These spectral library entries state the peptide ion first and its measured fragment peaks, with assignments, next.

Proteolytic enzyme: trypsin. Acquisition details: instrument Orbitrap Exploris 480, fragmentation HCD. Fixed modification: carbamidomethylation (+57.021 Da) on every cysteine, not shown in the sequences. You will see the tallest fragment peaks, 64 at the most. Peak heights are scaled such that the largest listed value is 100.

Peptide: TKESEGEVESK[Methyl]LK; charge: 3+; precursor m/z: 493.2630
129.1023 100 y1-H2O
130.0500 4
130.0870 8 y1-NH3
143.1182 24
147.1130 12 y1
155.1184 4
171.0764 4
173.1294 4
187.0716 14 int(EG)
189.0872 18 int(ES-CO)
199.0714 7 int(ES-H2O)
201.1237 9
212.1402 7 b2-H2O
217.0818 18 int(ES)
228.9807 10
230.1502 23 b2
245.1737 5 y4^2
260.1969 4 y2
286.1415 6 int(GEV)
300.6896 9 y5-H2O^2
309.6957 5 y5^2
328.1129 4
341.1821 8 b3-H2O
343.2355 4 int(SK[Methyl]L)
359.1851 4
359.2400 10
359.7322 4
361.2447 4
367.1754 4
381.1695 6 b7^2
385.1367 6
402.3071 7 y3
403.1450 4 int(ESEG)
414.7456 7 y7-H2O^2
452.2618 7 y8^2
459.5800 7 y12^3
471.3277 4 y4-H2O
472.2787 8 int(ESK[Methyl]L)
489.3394 42 y4
490.3568 9
507.7819 5 y9-H2O^2
514.1803 5
516.7852 5 y9^2
532.1917 5
557.2532 4 b5-H2O
560.2982 6 y10^2
571.3464 5
575.2680 5 b5
600.3721 22 y5-H2O
615.8151 19 y11-H2O^2
618.3818 62 y5
624.8190 15 y11^2
632.2893 8 b6
660.2875 5
688.8742 4 y12^2
717.4517 30 y6
730.3860 8
743.3197 11 b7-H2O
761.3309 28 b7
768.3959 4
801.4286 4
860.4057 6 b8
903.5164 16 y8
915.4713 4
Confidence in the match: 0.90

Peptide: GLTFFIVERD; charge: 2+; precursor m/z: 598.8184
120.0807 46 immonium F
129.1022 17
136.0761 9
143.1180 41 a2
147.1132 10
158.0936 5
169.1319 4
171.1127 19 b2
172.1153 30
175.1193 5
186.0884 5
187.1451 6
199.1803 79
201.1248 5
212.1026 5
215.1390 4
217.1365 100
219.1139 5
221.1284 29
227.1754 39
228.1350 7
228.9791 28
245.1313 45
249.1243 7
254.1504 24 b3-H2O
257.1622 5
258.1461 7
267.1503 6
272.1617 15 b3
273.1188 5 y2-NH3
290.1462 11 y2
294.1493 9
295.1459 7
346.2090 14
358.2176 13
373.2251 8
382.1766 5
390.2352 6
401.2220 6 b4-H2O
419.1844 7 y3
427.1803 5
446.2201 7
493.2773 13
510.2281 7
518.2601 21 y4
564.3124 17
619.2829 5
631.3406 39 y5
657.2944 14
675.3544 5
692.3566 8
727.3789 30
756.3577 7
778.4092 65 y6
793.4125 10
840.4641 21
857.4090 8
906.4904 18
925.4703 32 y7
952.4831 5
953.5421 28
969.5698 7
970.4926 11
1026.5284 17 y8
Confidence in the match: 0.99

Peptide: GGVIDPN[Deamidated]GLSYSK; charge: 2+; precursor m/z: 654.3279
129.1024 7 y1-H2O
136.0764 2 immonium Y
147.1137 4 y1
169.0974 5
185.0919 2 int(DP-CO)
185.1647 6 int(VI-CO)
186.1244 8 a3
201.1246 4 int(LS)
213.0880 4 int(DP)
213.1597 3 int(VI)
214.1187 60 b3
216.1363 2 y2-H2O
228.9659 5
228.9981 3
229.1199 5 int(ID)
230.0766 6
234.1447 6 y2
258.1461 2 int(GLS)
270.1090 5 int(PN[Deamidated]G)
273.0742 2
282.1826 2
283.1414 2
299.2092 10 a4
301.1520 4
327.2041 4 b4
328.1888 4 int(VID)
329.1463 9
337.1851 2
343.1621 2
355.1994 6
373.2105 2
383.1933 4 int(PN[Deamidated]GL)
385.1393 3
397.2073 7 y3
414.2363 2 a5
424.7140 2 y8-H2O^2
433.7171 26 y8^2
442.2328 4 b5
452.2129 2
470.2248 6 int(PN[Deamidated]GLS)
484.2396 19 y4
491.2322 2 y9^2
498.2189 3
502.1918 2
567.2424 3
585.2524 3
597.3225 3 y5
605.2880 2
615.2778 4
626.4018 2
633.2804 2
702.2945 2
720.3240 3
748.3143 3
769.3732 9 y7
835.3523 2
848.4104 7 y8-H2O
866.4259 100 y8
892.3875 2
908.4343 2
963.4469 3 y9-H2O
981.4512 39 y9
981.6985 2
1094.5414 11 y10
Confidence in the match: 0.95

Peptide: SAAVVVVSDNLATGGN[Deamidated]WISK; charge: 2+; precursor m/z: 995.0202
120.0807 23
129.1020 16 y1-H2O
136.0757 12
143.1182 10
147.1129 12 y1
159.0772 16 b2
171.1492 21
185.0920 10
199.1441 22
213.1598 13
230.1133 56 b3
234.1450 26 y2
254.1496 10
282.1803 15
300.1924 10
301.1883 26 a4
311.1713 12 b4-H2O
318.1820 10
320.1610 29
329.1819 59 b4
343.1974 10
347.2285 14 y3
353.2192 26
371.2327 20
401.2181 11
414.2710 14
419.2288 39
424.2551 22
428.2528 12 b5
442.2659 51
490.3052 11
500.2911 18
518.2985 32
523.3242 11
533.3088 37 y4
541.3347 29
549.3046 16
648.3329 10 y5
686.2935 11
744.3289 10
762.3770 17 y7
763.3951 29
849.4086 33
857.4060 11
881.5738 13
889.3683 11
920.4500 26
950.6266 12
966.6483 78
972.4408 19
977.4646 12
1101.4808 11
1102.4836 24
1147.5811 12
1238.5464 12
1262.6044 14
1349.6362 46
1353.5614 10
1354.5562 13
1371.5823 100
1375.7111 39
1448.7048 46
1547.7747 23
1660.8644 14 y16
Confidence in the match: 0.99